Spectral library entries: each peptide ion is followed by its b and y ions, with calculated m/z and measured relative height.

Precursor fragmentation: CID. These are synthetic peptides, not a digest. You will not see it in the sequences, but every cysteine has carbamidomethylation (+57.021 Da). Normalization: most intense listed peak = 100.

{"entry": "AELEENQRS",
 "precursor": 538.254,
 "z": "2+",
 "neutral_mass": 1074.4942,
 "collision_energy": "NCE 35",
 "peak_list": [[201.087, 26, "b2"], [262.151, 8, "y2"], [314.171, 14, "b3"], [317.151, 1, "y5^2"], [381.672, 1, "y6^2"], [390.210, 9, "y3"], [438.215, 100, "y7^2"], [443.214, 21, "b4"], [485.733, 58, "b8^2"], [502.736, 5, "y8^2"], [504.252, 28, "y4"], [572.256, 12, "b5"], [633.295, 50, "y5"], [686.299, 4, "b6"], [762.338, 48, "y6"], [814.358, 5, "b7"], [875.422, 42, "y7"], [970.459, 1, "b8"], [1004.464, 1, "y8"]]}

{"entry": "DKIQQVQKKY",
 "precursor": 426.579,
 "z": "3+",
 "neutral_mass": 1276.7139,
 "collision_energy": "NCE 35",
 "peak_list": [[182.081, 12, "y1"], [243.140, 2, "b4^2"], [244.129, 9, "b2"], [283.668, 1, "y4^2"], [307.169, 3, "b5^2"], [310.176, 6, "y2"], [333.203, 5, "y5^2"], [356.703, 3, "b6^2"], [357.213, 8, "b3"], [397.232, 5, "y6^2"], [420.732, 64, "b7^2"], [438.271, 5, "y3"], [461.261, 18, "y7^2"], [484.780, 3, "b8^2"], [485.272, 5, "b4"], [517.803, 100, "y8^2"], [548.827, 28, "b9^2"], [566.330, 14, "y4"], [581.851, 7, "y9^2"], [613.330, 9, "b5"], [665.398, 6, "y5"], [712.399, 2, "b6"], [793.457, 3, "y6"], [840.457, 1, "b7"], [921.515, 1, "y7"], [968.552, 3, "b8"]]}

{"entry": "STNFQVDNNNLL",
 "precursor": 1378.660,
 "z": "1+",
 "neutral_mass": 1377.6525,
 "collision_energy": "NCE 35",
 "peak_list": [[450.198, 1, "b4"], [473.272, 1, "y4"], [578.257, 3, "b5"], [587.315, 2, "y5"], [677.325, 7, "b6"], [702.342, 7, "y6"], [792.352, 8, "b7"], [801.410, 13, "y7"], [906.395, 5, "b8"], [929.469, 15, "y8"], [1020.438, 11, "b9"], [1076.537, 12, "y9"], [1134.481, 19, "b10"], [1190.580, 9, "y10"], [1247.565, 100, "b11"], [1291.628, 3, "y11"]]}

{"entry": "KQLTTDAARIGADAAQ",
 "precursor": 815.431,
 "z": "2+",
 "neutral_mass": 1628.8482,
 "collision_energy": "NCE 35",
 "peak_list": [[257.161, 2, "b2"], [289.151, 2, "y3"], [370.245, 5, "b3"], [401.214, 1, "y8^2"], [404.178, 1, "y4"], [415.224, 1, "b8^2"], [471.293, 4, "b4"], [472.251, 1, "y10^2"], [475.215, 2, "y5"], [493.275, 2, "b9^2"], [532.236, 5, "y6"], [549.817, 2, "b10^2"], [572.340, 4, "b5"], [578.328, 1, "b11^2"], [580.289, 1, "y12^2"], [613.846, 6, "b12^2"], [645.320, 10, "y7"], [671.360, 78, "b13^2"], [687.355, 37, "y14^2"], [687.367, 37, "b6"], [706.878, 33, "b14^2"], [742.397, 100, "b15^2"], [751.384, 12, "y15^2"], [758.404, 6, "b7"], [801.421, 17, "y8"], [829.441, 6, "b8"], [872.458, 19, "y9"], [943.496, 61, "y10"], [985.543, 18, "b9"], [1058.522, 23, "y11"], [1098.627, 22, "b10"], [1155.648, 9, "b11"], [1159.570, 26, "y12"], [1226.685, 7, "b12"], [1260.618, 36, "y13"], [1341.712, 6, "b13"], [1373.702, 38, "y14"], [1412.749, 4, "b14"], [1483.786, 8, "b15"], [1501.760, 8, "y15"]]}

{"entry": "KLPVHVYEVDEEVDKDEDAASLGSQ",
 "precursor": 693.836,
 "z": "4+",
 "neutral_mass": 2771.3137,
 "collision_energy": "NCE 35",
 "peak_list": [[234.108, 3, "y2"], [242.186, 2, "b2"], [279.838, 1, "b7^3"], [288.187, 1, "b5^2"], [291.130, 20, "y3"], [337.721, 3, "b6^2"], [339.239, 1, "b3"], [394.217, 1, "b10^3"], [404.214, 5, "y4"], [419.253, 2, "b7^2"], [437.231, 1, "b11^3"], [438.307, 1, "b4"], [480.245, 1, "b12^3"], [483.774, 2, "b8^2"], [491.246, 17, "y5"], [513.268, 2, "b13^3"], [533.308, 6, "b9^2"], [560.759, 2, "y11^2"], [562.283, 13, "y6"], [575.366, 3, "b5"], [590.822, 4, "b10^2"], [594.309, 5, "b15^3"], [618.273, 5, "y12^2"], [632.651, 5, "b16^3"], [633.320, 9, "y7"], [655.343, 8, "b11^2"], [667.807, 14, "y13^2"], [674.435, 8, "b6"], [675.665, 25, "b17^3"], [714.008, 33, "b18^3"], [719.864, 7, "b12^2"], [737.687, 53, "b19^3"], [748.347, 7, "y8"], [761.366, 24, "b20^3"], [769.398, 12, "b13^2"], [790.376, 49, "b21^3"], [826.912, 14, "b14^2"], [828.071, 100, "b22^3"], [837.498, 7, "b7"], [844.385, 8, "y23^3"], [847.078, 30, "b23^3"], [854.363, 6, "y16^2"], [876.089, 76, "b24^3"], [877.390, 57, "y9"], [882.080, 14, "y24^3"], [890.959, 5, "b15^2"], [903.897, 6, "y17^2"], [948.473, 5, "b16^2"], [966.541, 11, "b8"], [968.419, 9, "y18^2"], [992.417, 2, "y10"], [1012.994, 4, "b17^2"], [1065.609, 1, "b9"], [1070.508, 8, "b18^2"], [1099.485, 1, "y20^2"], [1106.026, 4, "b19^2"], [1120.512, 1, "y11"], [1141.545, 4, "b20^2"], [1168.014, 1, "y21^2"], [1180.636, 1, "b10"], [1185.061, 15, "b21^2"], [1217.548, 1, "y22^2"], [1235.539, 1, "y12"], [1241.603, 1, "b22^2"], [1309.679, 1, "b11"], [1313.630, 1, "b24^2"], [1322.617, 1, "y24^2"], [1463.650, 1, "y14"]]}

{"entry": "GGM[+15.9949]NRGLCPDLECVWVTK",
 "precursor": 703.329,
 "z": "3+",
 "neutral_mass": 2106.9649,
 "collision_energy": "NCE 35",
 "peak_list": [[248.160, 10, "y2"], [262.086, 1, "b3"], [267.158, 1, "y4^2"], [295.129, 1, "b6^2"], [347.229, 16, "y3"], [351.671, 4, "b7^2"], [376.129, 3, "b4"], [396.707, 3, "y6^2"], [431.687, 34, "b8^2"], [461.229, 3, "y7^2"], [480.213, 5, "b9^2"], [517.771, 5, "y8^2"], [532.230, 7, "b5"], [533.308, 40, "y4"], [537.726, 13, "b10^2"], [575.284, 1, "y9^2"], [589.251, 4, "b6"], [594.268, 41, "b11^2"], [623.810, 100, "y10^2"], [632.377, 17, "y5"], [658.790, 55, "b12^2"], [702.335, 1, "b7"], [738.805, 15, "b13^2"], [760.368, 1, "y12^2"], [788.339, 39, "b14^2"], [788.879, 39, "y13^2"], [792.407, 54, "y6"], [862.366, 80, "b8"], [866.929, 3, "y14^2"], [881.379, 33, "b15^2"], [921.450, 60, "y7"], [923.951, 14, "y15^2"], [930.913, 40, "b16^2"], [959.419, 1, "b9"], [981.437, 24, "b17^2"], [997.468, 3, "y16^2"], [1034.534, 16, "y8"], [1074.446, 6, "b10"], [1149.561, 5, "y9"], [1187.530, 3, "b11"], [1246.614, 53, "y10"], [1316.572, 2, "b12"], [1406.644, 1, "y11"], [1519.728, 1, "y12"], [1575.671, 1, "b14"], [1576.750, 1, "y13"]]}

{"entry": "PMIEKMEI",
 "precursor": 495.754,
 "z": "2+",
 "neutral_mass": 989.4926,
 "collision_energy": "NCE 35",
 "peak_list": [[229.101, 33, "b2"], [261.145, 5, "y2"], [300.165, 1, "b5^2"], [325.165, 1, "y5^2"], [342.185, 9, "b3"], [392.185, 9, "y3"], [430.206, 27, "b7^2"], [447.227, 3, "y7^2"], [471.227, 10, "b4"], [520.280, 8, "y4"], [599.322, 5, "b5"], [649.323, 26, "y5"], [730.363, 7, "b6"], [762.407, 100, "y6"], [859.405, 12, "b7"], [893.447, 20, "y7"]]}

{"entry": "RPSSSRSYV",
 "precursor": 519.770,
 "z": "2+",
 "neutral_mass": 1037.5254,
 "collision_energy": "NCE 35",
 "peak_list": [[254.161, 11, "b2"], [281.150, 9, "y2"], [306.161, 3, "y5^2"], [336.183, 33, "b6^2"], [341.193, 7, "b3"], [368.182, 1, "y3"], [379.699, 23, "b7^2"], [428.225, 3, "b4"], [441.719, 38, "y8^2"], [461.230, 100, "b8^2"], [524.283, 1, "y4"], [611.315, 9, "y5"], [671.358, 1, "b6"], [698.347, 5, "y6"], [758.390, 1, "b7"], [785.379, 11, "y7"], [882.432, 72, "y8"]]}